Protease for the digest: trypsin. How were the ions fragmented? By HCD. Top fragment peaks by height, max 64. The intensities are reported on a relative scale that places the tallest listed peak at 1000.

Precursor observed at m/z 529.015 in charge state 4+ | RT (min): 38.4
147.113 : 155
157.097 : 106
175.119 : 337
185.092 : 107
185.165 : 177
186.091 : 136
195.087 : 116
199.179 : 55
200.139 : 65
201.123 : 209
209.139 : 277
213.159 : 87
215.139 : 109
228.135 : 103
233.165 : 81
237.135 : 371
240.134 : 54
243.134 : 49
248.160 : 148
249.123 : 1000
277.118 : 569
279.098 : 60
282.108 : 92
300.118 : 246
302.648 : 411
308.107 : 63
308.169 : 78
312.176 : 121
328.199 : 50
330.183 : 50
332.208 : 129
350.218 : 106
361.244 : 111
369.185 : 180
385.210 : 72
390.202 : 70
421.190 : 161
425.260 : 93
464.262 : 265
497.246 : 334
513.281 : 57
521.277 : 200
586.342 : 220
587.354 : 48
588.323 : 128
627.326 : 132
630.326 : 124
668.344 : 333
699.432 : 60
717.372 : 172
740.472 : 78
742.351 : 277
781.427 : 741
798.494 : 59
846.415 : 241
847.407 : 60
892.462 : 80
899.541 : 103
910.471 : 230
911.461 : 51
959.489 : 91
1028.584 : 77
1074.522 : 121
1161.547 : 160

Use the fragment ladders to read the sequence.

The precursor is at m/z 529.015, its charge is 4+, and its neutral mass is 2112.031 Da.

Reading the y ions from the C-terminus, with water plus a proton (19.018) as the start:
y1 175.119: +156.101 = R
y2 312.176: +137.057 = H
y3 425.260: +113.084 = L/I
y4 588.323: +163.063 = Y
y5 717.372: +129.049 = E
y6 846.415: +129.043 = E
y7 959.489: +113.074 = L/I
y8 1074.522: +115.033 = D
y9 1161.547: +87.025 = S
Subtract the last y ion from the whole peptide (MH+): 951.49 = a gap, not read here

Here is the b series, read from the N-terminus and starting from a proton (1.007):
b2 237.135: +236.128 = a gap (could be H + V, in either order)
b3 350.218: +113.083 = L/I
b4 464.262: +114.044 = N
b5 627.326: +163.064 = Y
b6 742.351: +115.025 = D

Across the two ladders, b 742.351 to the complement of y 1161.547: 210.15 = a gap (could be L/I + P, in either order)

Putting the steps together: <gap 236.128>LNYD<gap 210.15>SDLEEYLHR. This is not a full sequence. I and L are not distinguished.

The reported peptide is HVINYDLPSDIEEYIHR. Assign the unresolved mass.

236.128 = HV (calculated 236.127)
210.15 = LP (calculated 210.137)
Peptide mass: 2112.028 Da (calculated).

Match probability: 0.99
Explained peaks: y1 (175.119), y2 (312.176), y3 (425.260), y4 (588.323), y5 (717.372), y6 (846.415), y7 (959.489), y8 (1074.522), y9 (1161.547), b2 (237.135), b3 (350.218), b4 (464.262), b5 (627.326), b6 (742.351), b3-H2O (332.208), a2 (209.139), internal PSD-H2O (282.108), internal PSD (300.118)
Probably mixed in: FELFC[+57.0215]LTK/2 at m/z 529.27, with y1 (147.113), y2 (248.160), b2 (277.118), y3 (361.244), b3 (390.202), y4 (521.277), y5 (668.344), y6 (781.427), y7 (910.471)